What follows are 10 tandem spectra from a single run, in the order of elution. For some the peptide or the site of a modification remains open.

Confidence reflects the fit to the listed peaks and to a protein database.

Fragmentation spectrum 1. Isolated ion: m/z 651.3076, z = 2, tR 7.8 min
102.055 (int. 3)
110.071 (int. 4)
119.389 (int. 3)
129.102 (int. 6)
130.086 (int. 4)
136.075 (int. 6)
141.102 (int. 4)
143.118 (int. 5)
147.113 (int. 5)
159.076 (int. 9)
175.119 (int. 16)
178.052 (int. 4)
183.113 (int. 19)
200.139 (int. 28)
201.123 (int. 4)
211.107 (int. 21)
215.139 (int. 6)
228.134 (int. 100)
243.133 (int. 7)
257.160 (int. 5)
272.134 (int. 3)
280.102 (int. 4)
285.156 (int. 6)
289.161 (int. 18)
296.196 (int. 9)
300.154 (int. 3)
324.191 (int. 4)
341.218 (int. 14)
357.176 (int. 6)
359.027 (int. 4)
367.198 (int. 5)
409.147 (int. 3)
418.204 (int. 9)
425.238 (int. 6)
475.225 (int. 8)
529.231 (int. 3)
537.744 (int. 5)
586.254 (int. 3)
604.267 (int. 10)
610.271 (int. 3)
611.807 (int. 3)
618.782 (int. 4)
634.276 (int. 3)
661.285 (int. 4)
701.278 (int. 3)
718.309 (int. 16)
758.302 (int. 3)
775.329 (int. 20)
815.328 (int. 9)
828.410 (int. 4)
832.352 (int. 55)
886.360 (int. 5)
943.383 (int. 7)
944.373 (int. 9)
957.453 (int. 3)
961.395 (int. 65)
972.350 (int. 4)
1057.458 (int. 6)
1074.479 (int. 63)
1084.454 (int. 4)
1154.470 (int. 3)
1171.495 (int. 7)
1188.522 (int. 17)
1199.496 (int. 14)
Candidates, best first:
  INLENNEE[+57.0215]NR (doubtful, 35%)
  INLENNE[+57.0215]ENR (doubtful, 35%)
  another sequence or form (doubtful, 30%)
Observed mass: 1300.601 Da
Peaks accounted for for the first candidate: 102.055 -> immonium E, 175.119 -> y1, 200.139 -> a2, 211.107 -> b2-NH3, 215.139 -> int. LE-CO, 228.134 -> b2, 243.133 -> int. LE, 272.134 -> y2-NH3, 289.161 -> y2, 324.191 -> b3-NH3, 341.218 -> b3, 357.176 -> int. NLE, 475.225 -> y3, 529.231 -> y8-NH3++, 537.744 -> y8++, 586.254 -> y4-H2O, 604.267 -> y4, 701.278 -> y5-NH3, 718.309 -> y5, 815.328 -> y6-NH3, 832.352 -> y6, 943.383 -> y7-H2O, 944.373 -> y7-NH3, 961.395 -> y7, 1057.458 -> y8-NH3, 1074.479 -> y8, 1171.495 -> y9-NH3, 1188.522 -> y9

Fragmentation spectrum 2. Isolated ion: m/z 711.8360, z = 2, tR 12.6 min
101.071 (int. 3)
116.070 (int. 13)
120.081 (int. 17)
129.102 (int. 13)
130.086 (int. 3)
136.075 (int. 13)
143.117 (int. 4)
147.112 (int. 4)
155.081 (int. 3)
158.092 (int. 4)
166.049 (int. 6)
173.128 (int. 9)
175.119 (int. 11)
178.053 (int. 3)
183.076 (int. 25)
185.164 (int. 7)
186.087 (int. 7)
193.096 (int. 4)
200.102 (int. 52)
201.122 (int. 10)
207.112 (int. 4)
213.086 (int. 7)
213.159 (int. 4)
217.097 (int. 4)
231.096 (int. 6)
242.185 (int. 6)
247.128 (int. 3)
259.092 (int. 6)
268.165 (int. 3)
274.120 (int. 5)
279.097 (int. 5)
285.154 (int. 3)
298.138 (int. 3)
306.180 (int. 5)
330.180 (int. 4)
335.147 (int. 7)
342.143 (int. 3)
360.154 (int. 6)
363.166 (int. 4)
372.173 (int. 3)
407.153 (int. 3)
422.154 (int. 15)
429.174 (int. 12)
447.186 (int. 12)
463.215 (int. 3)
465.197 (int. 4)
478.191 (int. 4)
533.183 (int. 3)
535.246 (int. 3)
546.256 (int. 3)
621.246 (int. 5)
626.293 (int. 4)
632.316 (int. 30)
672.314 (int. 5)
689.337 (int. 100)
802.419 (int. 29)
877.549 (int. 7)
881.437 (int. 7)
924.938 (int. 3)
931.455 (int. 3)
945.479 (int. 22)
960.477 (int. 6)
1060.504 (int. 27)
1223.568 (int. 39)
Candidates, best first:
  AQYDE[+14.0157]IGPSIC[+57.0215]R (fairly confident, 90%)
Modifications: methylation on E5 and carbamidomethylation on C11
Error: -2.4 ppm
Observed mass: 1421.657 Da
Peaks accounted for: 101.071 -> immonium Q, 136.075 -> immonium Y, 155.081 -> int. GP, 158.092 -> y1-NH3, 173.128 -> int. SI-CO, 175.119 -> y1, 183.076 -> b2-NH3, 200.102 -> b2, 201.122 -> int. SI, 231.096 -> int. DE[+14.0157]-CO, 259.092 -> int. DE[+14.0157], 268.165 -> int. IGP, 274.120 -> int. IC[+57.0215], 279.097 -> int. YD, 335.147 -> y2, 363.166 -> b3, 372.173 -> int. DE[+14.0157]I, 407.153 -> int. QYD, 422.154 -> int. YDE[+14.0157], 478.191 -> b4, 621.246 -> b5, 632.316 -> y5, 672.314 -> y6-NH3, 689.337 -> y6, 802.419 -> y7, 945.479 -> y8, 1060.504 -> y9, 1223.568 -> y10

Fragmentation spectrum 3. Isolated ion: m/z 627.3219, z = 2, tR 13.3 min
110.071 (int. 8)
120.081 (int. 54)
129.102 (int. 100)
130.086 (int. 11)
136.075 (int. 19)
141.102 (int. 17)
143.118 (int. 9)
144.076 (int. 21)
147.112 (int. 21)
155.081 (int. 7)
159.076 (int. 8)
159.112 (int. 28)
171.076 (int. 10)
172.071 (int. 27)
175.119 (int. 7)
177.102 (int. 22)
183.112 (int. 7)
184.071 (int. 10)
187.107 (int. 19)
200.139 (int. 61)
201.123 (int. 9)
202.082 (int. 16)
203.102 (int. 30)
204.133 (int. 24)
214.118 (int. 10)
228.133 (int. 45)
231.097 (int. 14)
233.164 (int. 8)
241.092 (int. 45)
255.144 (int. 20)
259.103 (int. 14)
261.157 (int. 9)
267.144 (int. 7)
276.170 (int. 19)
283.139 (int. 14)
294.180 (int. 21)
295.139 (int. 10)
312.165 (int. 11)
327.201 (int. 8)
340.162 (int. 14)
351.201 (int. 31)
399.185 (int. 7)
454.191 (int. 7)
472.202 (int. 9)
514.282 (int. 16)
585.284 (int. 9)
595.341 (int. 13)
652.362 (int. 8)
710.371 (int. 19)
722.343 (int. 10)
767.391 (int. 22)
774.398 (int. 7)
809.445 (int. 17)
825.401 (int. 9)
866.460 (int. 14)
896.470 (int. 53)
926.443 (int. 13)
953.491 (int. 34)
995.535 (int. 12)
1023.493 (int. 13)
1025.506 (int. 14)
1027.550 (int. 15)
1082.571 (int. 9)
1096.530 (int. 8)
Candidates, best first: unassigned
Observed mass: 1252.629 Da

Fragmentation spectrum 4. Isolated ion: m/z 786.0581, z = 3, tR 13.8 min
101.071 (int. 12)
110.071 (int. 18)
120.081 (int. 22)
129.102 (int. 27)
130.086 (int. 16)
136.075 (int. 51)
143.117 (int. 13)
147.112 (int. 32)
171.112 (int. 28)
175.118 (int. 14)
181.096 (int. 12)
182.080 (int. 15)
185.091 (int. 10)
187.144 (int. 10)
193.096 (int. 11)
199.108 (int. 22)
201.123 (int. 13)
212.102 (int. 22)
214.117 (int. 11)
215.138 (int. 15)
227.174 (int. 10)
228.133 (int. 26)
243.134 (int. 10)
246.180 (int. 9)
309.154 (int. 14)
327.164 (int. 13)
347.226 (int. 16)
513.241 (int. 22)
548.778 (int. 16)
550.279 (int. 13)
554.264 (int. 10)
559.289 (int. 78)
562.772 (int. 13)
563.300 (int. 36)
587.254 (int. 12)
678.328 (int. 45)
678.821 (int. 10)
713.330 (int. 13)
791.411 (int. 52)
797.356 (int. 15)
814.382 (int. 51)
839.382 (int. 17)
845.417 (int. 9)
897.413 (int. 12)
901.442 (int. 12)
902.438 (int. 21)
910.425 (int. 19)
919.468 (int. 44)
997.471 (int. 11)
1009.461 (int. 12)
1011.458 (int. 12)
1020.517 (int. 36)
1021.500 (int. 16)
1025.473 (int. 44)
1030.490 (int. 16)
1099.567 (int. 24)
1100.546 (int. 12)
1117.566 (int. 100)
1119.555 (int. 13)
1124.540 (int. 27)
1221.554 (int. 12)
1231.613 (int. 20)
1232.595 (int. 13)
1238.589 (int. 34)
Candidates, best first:
  GGINFSHTPNVNPTQLDSETVK with an M+1 precursor (confident, 99%)
Modifications: none
Observed mass: 2355.152 Da (M+1 peak)
Peaks accounted for: 101.071 -> immonium Q, 110.071 -> immonium H, 120.081 -> immonium F, 129.102 -> y1-H2O, 130.086 -> y1-NH3, 143.117 -> int. GI-CO, 147.112 -> y1, 171.112 -> int. GI, 181.096 -> int. TP-H2O, 199.108 -> int. TP, 201.123 -> int. TV, 212.102 -> int. PN, 214.117 -> int. NV, 228.133 -> b3, 246.180 -> y2, 309.154 -> int. PTQ-H2O, 327.164 -> int. PTQ, 347.226 -> y3, 513.241 -> b10++, 550.279 -> y10-H2O++, 554.264 -> b11-NH3++, 559.289 -> y10++, 562.772 -> b11++, 563.300 -> y5, 678.328 -> y6, 713.330 -> b7, 791.411 -> y7, 797.356 -> b8-NH3, 814.382 -> b8, 902.438 -> y8-NH3, 919.468 -> y8, 1020.517 -> y9, 1025.473 -> b10, 1099.567 -> y10-H2O, 1100.546 -> y10-NH3, 1117.566 -> y10, 1124.540 -> b11, 1221.554 -> b12-NH3, 1231.613 -> y11, 1238.589 -> b12

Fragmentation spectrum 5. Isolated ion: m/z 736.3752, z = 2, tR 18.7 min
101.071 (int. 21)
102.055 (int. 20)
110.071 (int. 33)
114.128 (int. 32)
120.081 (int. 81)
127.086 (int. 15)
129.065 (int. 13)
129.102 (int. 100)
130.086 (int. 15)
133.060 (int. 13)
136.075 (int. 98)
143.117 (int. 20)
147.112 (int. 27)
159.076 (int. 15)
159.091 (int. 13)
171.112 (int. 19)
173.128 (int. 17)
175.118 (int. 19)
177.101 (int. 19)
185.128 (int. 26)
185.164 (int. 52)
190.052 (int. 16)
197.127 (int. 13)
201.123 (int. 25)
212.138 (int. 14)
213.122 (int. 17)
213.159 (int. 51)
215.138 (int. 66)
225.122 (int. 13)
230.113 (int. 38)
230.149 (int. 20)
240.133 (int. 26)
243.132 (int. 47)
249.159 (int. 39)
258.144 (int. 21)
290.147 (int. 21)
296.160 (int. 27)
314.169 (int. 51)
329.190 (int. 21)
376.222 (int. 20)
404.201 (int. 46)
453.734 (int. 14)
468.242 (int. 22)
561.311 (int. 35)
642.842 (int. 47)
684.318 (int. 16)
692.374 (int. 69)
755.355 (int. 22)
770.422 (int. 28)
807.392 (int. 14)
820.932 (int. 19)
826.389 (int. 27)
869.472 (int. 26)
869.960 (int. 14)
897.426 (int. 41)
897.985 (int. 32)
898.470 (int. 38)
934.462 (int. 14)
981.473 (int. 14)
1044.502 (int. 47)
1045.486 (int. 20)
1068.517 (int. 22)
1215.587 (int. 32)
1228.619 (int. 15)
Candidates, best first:
  EIALFAAASESFSK with an M+1 precursor (confident, 99%)
Modifications: none
Observed mass: 1470.736 Da (M+1 peak)
Peaks accounted for: 102.055 -> a1, 120.081 -> immonium F, 129.102 -> y1-H2O, 130.086 -> y1-NH3, 147.112 -> y1, 215.138 -> a2, 225.122 -> b2-H2O, 230.113 -> int. AAS, 243.132 -> b2, 290.147 -> int. FAA, 296.160 -> b3-H2O, 314.169 -> b3, 468.242 -> y4, 684.318 -> y6, 755.355 -> y7, 826.389 -> y8, 897.426 -> y9, 1044.502 -> y10, 1228.619 -> y12

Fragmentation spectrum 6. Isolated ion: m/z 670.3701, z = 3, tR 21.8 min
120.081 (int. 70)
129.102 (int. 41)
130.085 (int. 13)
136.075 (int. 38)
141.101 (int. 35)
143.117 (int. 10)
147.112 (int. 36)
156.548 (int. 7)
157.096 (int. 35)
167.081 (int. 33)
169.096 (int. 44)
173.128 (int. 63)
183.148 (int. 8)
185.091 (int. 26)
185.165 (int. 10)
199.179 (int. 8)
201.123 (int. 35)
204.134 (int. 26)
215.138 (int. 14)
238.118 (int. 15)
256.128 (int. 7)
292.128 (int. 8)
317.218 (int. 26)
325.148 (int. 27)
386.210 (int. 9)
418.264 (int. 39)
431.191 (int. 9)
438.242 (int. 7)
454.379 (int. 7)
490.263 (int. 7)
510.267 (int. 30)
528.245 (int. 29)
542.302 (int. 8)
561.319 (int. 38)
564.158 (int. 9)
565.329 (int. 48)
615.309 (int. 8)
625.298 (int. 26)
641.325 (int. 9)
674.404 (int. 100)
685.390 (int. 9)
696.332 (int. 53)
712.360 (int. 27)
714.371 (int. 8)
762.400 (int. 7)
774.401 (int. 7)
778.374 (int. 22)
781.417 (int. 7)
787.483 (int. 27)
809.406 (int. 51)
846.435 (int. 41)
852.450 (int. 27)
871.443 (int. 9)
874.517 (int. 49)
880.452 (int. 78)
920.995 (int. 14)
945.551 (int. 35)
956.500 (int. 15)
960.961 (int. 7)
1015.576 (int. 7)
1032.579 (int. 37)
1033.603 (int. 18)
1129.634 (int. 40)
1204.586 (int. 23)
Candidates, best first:
  APPPFADLAPSASILE[+14.0157]TGIK (fairly confident, 90%)
Modifications: methylation on E16
Error: +0.2 ppm
Observed mass: 2008.088 Da
Peaks accounted for: 120.081 -> immonium F, 129.102 -> y1-H2O, 130.085 -> y1-NH3, 141.101 -> a2, 147.112 -> y1, 157.096 -> int. PS-CO, 167.081 -> int. PS-H2O, 169.096 -> b2, 185.091 -> int. PS, 201.123 -> y4-NH3++, 238.118 -> int. APS-H2O, 256.128 -> int. APS, 317.218 -> y3, 418.264 -> y4, 431.191 -> int. PFAD, 510.267 -> b5, 528.245 -> int. PPFAD, 561.319 -> y5, 565.329 -> y11++, 615.309 -> int. PFADLA, 625.298 -> int. PPPFAD, 641.325 -> int. PPFADL, 674.404 -> y6, 696.332 -> b7, 781.417 -> a8, 787.483 -> y7, 809.406 -> b8, 852.450 -> a9, 874.517 -> y8, 880.452 -> b9, 920.995 -> y18++, 945.551 -> y9, 1015.576 -> y10-NH3, 1032.579 -> y10, 1129.634 -> y11, 1204.586 -> b13-H2O

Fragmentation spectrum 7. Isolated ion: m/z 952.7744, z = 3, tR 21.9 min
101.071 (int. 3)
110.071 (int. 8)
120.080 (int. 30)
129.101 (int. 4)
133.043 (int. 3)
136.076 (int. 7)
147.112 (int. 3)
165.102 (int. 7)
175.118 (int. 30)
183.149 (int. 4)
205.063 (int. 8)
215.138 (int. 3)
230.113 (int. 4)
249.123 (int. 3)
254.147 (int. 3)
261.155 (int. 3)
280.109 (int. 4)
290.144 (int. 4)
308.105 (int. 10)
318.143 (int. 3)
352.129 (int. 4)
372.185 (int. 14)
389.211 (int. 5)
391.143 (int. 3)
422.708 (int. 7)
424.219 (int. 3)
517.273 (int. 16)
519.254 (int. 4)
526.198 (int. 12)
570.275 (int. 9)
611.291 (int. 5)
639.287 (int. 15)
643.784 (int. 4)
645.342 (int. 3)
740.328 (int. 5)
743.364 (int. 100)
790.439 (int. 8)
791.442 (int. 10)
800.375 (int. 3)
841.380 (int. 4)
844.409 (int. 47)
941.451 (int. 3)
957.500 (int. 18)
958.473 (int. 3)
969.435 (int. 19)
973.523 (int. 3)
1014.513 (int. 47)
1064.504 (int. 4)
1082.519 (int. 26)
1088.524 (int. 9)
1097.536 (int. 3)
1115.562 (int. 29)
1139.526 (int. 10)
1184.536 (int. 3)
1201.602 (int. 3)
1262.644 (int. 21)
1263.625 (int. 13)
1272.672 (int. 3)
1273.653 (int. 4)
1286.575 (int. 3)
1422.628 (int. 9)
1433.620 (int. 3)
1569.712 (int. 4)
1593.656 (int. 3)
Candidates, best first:
  DWSHITTQIGM[+15.9949]FC[+57.0215]FTGLTPEQVDR with an M+1 precursor (confident, 99%)
Modifications: oxidation on M11 and carbamidomethylation on C13
Observed mass: 2855.301 Da (M+1 peak)
Peaks accounted for: 101.071 -> immonium Q, 110.071 -> immonium H, 120.080 -> immonium F, 133.043 -> immonium C(cam), 175.118 -> y1, 205.063 -> int. GM[+15.9949], 215.138 -> int. IT, 230.113 -> int. TQ, 249.123 -> int. FT, 280.109 -> int. FC[+57.0215]-CO, 290.144 -> y2, 308.105 -> int. FC[+57.0215], 318.143 -> int. IGM[+15.9949], 352.129 -> int. GM[+15.9949]F, 372.185 -> y6++, 389.211 -> y3, 422.708 -> y7++, 517.273 -> y4, 526.198 -> b4, 570.275 -> b10++, 611.291 -> a5, 639.287 -> b5, 643.784 -> b11++, 740.328 -> b6, 743.364 -> y6, 841.380 -> b7, 844.409 -> y7, 957.500 -> y8, 969.435 -> b8, 1014.513 -> y9, 1064.504 -> b9-H2O, 1082.519 -> b9, 1097.536 -> y10-H2O, 1115.562 -> y10, 1139.526 -> b10, 1262.644 -> y11, 1286.575 -> b11, 1433.620 -> b12, 1569.712 -> y13, 1593.656 -> b13

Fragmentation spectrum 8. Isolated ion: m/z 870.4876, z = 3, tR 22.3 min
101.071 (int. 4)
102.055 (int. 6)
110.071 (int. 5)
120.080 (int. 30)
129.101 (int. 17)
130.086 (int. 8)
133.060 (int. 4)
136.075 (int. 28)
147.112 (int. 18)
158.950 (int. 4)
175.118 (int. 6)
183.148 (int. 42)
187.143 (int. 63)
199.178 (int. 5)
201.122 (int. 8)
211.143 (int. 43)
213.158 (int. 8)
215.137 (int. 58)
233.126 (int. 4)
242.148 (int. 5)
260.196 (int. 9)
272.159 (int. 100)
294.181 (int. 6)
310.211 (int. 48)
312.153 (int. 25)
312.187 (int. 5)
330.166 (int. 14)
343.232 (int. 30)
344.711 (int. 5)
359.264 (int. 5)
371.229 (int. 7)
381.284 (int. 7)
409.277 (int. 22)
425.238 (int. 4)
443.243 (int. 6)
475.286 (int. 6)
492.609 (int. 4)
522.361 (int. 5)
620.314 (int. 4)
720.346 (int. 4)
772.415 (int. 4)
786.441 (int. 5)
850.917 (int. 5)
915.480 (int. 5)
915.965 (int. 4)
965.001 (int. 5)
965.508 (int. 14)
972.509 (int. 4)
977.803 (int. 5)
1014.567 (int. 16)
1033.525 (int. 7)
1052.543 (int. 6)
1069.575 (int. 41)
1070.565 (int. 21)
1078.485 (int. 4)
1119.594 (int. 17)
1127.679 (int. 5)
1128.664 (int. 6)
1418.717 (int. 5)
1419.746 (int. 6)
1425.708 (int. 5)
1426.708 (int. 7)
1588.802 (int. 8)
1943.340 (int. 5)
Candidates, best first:
  TLGVPIVVLQYDQLPHFNVTNLK with an M+1 precursor (confident, 99%)
Modifications: none
Observed mass: 2608.441 Da (M+1 peak)
Peaks accounted for: 101.071 -> immonium Q, 110.071 -> immonium H, 120.080 -> immonium F, 129.101 -> y1-H2O, 130.086 -> y1-NH3, 136.075 -> immonium Y, 147.112 -> y1, 183.148 -> int. PI-CO, 187.143 -> a2, 201.122 -> int. VT, 211.143 -> int. PI, 213.158 -> int. IV, 215.137 -> b2, 242.148 -> int. LQ, 260.196 -> y2, 272.159 -> b3, 310.211 -> int. VPI, 343.232 -> a4, 371.229 -> b4, 409.277 -> int. VPIV, 475.286 -> y4, 522.361 -> int. PIVVL, 915.480 -> y15++, 965.001 -> y16++, 965.508 -> y16++ isotope, 972.509 -> y8, 1052.543 -> y9-NH3, 1069.575 -> y9, 1588.802 -> y13

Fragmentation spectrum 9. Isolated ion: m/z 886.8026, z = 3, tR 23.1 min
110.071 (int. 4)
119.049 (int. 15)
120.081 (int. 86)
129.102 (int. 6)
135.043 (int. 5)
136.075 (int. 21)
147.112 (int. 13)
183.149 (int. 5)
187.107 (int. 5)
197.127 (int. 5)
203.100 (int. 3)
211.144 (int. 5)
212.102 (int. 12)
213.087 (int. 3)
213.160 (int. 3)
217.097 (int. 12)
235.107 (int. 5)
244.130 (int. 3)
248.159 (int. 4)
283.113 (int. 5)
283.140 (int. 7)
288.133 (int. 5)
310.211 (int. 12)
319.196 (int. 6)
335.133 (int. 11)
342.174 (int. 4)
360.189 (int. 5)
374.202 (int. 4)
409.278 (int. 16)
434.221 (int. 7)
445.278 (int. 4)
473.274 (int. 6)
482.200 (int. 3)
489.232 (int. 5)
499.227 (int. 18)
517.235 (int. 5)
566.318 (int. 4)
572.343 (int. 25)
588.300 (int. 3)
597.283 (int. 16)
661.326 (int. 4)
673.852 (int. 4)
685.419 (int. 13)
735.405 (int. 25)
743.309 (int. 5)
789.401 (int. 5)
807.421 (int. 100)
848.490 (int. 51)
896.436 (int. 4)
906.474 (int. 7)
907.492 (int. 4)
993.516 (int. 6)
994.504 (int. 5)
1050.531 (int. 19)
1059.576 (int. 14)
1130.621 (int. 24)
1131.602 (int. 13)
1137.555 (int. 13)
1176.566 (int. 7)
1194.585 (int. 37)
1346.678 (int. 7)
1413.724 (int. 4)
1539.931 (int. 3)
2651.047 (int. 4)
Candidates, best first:
  YPVIVYIPGGAFSVGSGSVPLYDATK with an M+1 precursor (confident, 99%)
Modifications: none
Observed mass: 2657.386 Da (M+1 peak)
Peaks accounted for: 120.081 -> immonium F, 129.102 -> y1-H2O, 136.075 -> immonium Y, 147.112 -> y1, 183.149 -> int. IP-CO, 187.107 -> int. SV, 197.127 -> int. PV, 211.144 -> int. IP, 212.102 -> int. PGG, 213.160 -> int. VI, 217.097 -> int. FS-H2O, 235.107 -> int. FS, 248.159 -> y2, 283.140 -> int. PGGA, 310.211 -> int. PVI, 319.196 -> y3, 342.174 -> b3-H2O, 360.189 -> b3, 374.202 -> int. YIP, 409.278 -> int. PVIV, 434.221 -> y4, 445.278 -> a4, 473.274 -> b4, 489.232 -> int. PLYD, 517.235 -> int. PGGAFS, 572.343 -> b5, 597.283 -> y5, 685.419 -> int. PVIVYI, 735.405 -> b6, 789.401 -> y7-H2O, 807.421 -> y7, 848.490 -> b7, 896.436 -> y19-H2O++, 906.474 -> y8, 993.516 -> y9, 1050.531 -> y10, 1059.576 -> b10, 1130.621 -> b11, 1137.555 -> y11, 1176.566 -> y12-H2O, 1194.585 -> y12

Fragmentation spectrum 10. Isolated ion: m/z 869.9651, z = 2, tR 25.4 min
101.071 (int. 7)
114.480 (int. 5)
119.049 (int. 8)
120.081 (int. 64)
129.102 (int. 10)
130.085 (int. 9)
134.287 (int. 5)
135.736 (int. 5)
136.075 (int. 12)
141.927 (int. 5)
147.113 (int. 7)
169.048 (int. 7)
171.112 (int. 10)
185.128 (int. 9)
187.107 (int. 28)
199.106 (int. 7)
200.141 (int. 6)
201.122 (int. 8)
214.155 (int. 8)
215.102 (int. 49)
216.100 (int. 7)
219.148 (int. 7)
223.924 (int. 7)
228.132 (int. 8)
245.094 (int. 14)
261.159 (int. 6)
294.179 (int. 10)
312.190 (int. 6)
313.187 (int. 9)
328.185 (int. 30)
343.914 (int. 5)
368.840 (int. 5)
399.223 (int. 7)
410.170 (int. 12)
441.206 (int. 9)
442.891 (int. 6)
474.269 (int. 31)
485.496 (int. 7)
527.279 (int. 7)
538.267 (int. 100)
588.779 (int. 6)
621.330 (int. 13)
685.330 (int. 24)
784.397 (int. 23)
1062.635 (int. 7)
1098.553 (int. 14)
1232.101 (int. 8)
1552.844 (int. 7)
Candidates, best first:
  DVLAQITNVVFPM[+15.9949]FK with an M+1 precursor (confident, 99%)
Modifications: oxidation on M13
Observed mass: 1737.916 Da (M+1 peak)
Peaks accounted for: 101.071 -> immonium Q, 120.081 -> immonium F, 129.102 -> y1-H2O, 130.085 -> y1-NH3, 147.113 -> y1, 185.128 -> int. LA, 187.107 -> a2, 215.102 -> b2, 245.094 -> int. PM[+15.9949], 294.179 -> y2, 313.187 -> int. LAQ, 328.185 -> b3, 399.223 -> b4, 441.206 -> y3, 474.269 -> y4-CH4SO, 527.279 -> b5, 538.267 -> y4, 685.330 -> y5, 784.397 -> y6, 1098.553 -> y9

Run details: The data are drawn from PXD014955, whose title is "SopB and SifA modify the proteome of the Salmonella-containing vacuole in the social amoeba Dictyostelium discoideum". Species listed for the study: Dictyostelium discoideum and Salmonella enterica subsp. enterica serovar Typhimurium str. 14028S. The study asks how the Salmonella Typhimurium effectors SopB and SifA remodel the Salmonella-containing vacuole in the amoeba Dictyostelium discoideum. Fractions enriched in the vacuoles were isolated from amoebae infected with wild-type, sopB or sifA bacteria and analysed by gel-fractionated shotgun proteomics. Recorded for this sample: fraction: gel slice 6. Enzyme: trypsin. Setup: Q Exactive, HCD.